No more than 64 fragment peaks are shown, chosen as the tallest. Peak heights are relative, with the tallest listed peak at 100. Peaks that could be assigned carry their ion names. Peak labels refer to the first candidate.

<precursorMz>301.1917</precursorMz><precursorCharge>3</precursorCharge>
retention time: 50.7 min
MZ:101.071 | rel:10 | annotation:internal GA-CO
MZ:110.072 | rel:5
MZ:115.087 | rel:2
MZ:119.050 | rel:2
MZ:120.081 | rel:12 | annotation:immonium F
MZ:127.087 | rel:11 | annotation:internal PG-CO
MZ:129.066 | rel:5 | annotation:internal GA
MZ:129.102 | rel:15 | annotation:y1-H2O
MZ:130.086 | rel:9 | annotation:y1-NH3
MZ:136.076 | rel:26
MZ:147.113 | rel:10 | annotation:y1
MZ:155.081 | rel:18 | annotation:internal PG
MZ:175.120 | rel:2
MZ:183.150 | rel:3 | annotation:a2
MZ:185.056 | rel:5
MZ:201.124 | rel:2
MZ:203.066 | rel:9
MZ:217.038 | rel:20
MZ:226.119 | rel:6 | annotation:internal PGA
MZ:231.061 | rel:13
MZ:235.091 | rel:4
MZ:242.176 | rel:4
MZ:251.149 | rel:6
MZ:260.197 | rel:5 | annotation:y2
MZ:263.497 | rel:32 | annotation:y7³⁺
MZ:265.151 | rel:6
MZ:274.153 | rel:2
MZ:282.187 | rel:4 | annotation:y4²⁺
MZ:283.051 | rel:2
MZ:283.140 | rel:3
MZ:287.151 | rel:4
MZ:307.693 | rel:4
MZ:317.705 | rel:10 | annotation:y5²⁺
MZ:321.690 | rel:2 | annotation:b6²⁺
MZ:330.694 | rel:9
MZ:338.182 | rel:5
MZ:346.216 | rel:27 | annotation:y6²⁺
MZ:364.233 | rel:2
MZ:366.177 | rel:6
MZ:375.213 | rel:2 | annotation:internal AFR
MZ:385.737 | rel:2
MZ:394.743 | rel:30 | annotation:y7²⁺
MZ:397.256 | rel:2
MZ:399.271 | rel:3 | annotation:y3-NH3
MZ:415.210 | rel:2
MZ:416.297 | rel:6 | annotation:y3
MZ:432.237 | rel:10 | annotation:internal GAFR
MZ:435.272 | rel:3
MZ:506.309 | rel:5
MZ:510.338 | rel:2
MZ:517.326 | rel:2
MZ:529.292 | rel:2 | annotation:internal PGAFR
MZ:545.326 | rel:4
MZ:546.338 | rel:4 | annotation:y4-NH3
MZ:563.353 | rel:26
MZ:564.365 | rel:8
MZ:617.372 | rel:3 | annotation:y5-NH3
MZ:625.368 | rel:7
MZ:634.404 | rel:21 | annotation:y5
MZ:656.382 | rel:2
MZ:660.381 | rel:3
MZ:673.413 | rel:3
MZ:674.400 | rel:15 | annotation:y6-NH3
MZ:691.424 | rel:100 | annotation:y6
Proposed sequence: LPGAFRLK
ID confidence: 99%
Alternatives: n/a
Mods: none
Chemical formula: C43H72N12O9
Calculated mass: 900.5545 Da
Measured neutral mass: 900.553 Da

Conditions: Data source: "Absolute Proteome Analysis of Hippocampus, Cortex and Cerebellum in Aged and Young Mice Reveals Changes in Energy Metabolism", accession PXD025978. This one is from Mus musculus. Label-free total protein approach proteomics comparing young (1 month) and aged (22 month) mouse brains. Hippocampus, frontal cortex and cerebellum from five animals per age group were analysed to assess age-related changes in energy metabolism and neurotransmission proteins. Recorded for this sample: strain: C57BL/10J; extract: SDS lysate, MED FASP LysC and trypsin digest. Protein cleavage by trypsin. Data were collected with HCD fragmentation on Q Exactive HF.